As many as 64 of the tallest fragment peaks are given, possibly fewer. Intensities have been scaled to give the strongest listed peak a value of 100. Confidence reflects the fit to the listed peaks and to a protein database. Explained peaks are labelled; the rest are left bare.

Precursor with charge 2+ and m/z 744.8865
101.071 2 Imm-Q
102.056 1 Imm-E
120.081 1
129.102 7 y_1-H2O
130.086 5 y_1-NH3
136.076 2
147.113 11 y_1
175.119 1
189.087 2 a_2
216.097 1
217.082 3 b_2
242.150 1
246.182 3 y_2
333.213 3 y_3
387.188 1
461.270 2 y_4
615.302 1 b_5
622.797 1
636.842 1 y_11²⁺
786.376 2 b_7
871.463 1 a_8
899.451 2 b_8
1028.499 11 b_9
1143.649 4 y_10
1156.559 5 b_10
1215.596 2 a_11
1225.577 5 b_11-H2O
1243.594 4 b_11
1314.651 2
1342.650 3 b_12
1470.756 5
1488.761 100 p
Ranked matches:
* SEELRGNLEQSVK, probability 99%
PTMs: none; Theoretical neutral mass: 1487.7580 Da; Precursor mass error: +0.3 ppm; Bonds covered: 9 of 12; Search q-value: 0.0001; Stretches of unproven order: S1-E2, L4-R5, G6-N7

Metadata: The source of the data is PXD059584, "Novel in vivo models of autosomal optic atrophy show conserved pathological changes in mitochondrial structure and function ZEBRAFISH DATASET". The specimen is from Danio rerio. 25 larval heads lysed in LYSE buffer with beads and sonication; iST kit (PreOmics) digestion; C18 nano-LC (Ultimate 3000 RSLCnano) on Q Exactive, HCD; MaxQuant label-free quantification. The peptides come from proteins digested with trypsin. The data come from Q Exactive. Where isotope peaks gave a fragment's charge, it was converted to its singly charged m/z.